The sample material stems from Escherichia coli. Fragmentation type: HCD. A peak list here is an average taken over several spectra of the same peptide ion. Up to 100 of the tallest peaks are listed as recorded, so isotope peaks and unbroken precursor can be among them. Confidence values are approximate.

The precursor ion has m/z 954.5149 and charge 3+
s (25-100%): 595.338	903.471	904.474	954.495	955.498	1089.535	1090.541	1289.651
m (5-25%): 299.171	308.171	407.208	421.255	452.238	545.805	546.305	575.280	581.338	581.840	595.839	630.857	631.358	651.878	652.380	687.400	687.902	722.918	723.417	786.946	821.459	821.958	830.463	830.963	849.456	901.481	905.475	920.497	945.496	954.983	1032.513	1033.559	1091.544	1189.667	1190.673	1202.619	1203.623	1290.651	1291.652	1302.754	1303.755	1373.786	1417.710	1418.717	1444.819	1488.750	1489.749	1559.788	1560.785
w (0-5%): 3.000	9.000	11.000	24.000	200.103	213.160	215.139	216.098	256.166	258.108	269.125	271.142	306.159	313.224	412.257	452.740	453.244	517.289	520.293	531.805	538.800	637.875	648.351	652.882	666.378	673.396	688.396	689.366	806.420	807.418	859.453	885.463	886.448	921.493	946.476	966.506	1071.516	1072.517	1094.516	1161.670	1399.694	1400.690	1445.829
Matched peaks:
306.159	y2
407.208	y3
520.293	y4
648.351	y5
806.420	y7
903.471	y8
452.238	y8(2+)
1032.513	y9
1089.535	y10
1202.619	y11
1289.651	y12
1417.710	y13
1488.750	y14
1559.788	y15
308.171	b3
421.255	b4
849.456	b8
920.497	b9
517.289	b10(2+)
545.805	b11(2+)
1189.667	b12
595.338	b12(2+)
1302.754	b13
651.878	b13(2+)
1373.786	b14
687.400	b14(2+)
1444.819	b15
722.918	b15(2+)
786.946	b16(2+)
830.463	b17(2+)
885.463	y8-18
1071.516	y10-18
1072.517	y10-17
1399.694	y13-18
1400.690	y13-17
821.459	b17-18(2+)
1161.670	a12
200.103	internal-AQ
213.160	internal-VI
215.139	internal-LT
216.098	internal-QS
256.166	internal-IAA
258.108	internal-GEA
271.142	internal-AAQ
452.740	y8(2+) iso1
546.305	b11(2+) iso1
595.839	b12(2+) iso1
652.380	b13(2+) iso1
652.882	b13(2+) iso2
687.902	b14(2+) iso1
688.396	b14(2+) iso2
723.417	b15(2+) iso1
807.418	y7 iso1
821.958	b17-18(2+) iso1
830.963	b17(2+) iso1
904.474	y8 iso1
905.475	y8 iso2
921.493	b9 iso1
1090.541	y10 iso1
1091.544	y10 iso2
1190.673	b12 iso1
1203.623	y11 iso1
1290.651	y12 iso1
1291.652	y12 iso2
1303.755	b13 iso1
1418.717	y13 iso1
1445.829	b15 iso1
1489.749	y14 iso1
1560.785	y15 iso1
Putative IDs:
#1 GHIINKGEAIGVIAAQSIGEPGTQLTMR, moderate
#2 GHLINKGEAIGVIAAQSIGEPGTQLTMR, very low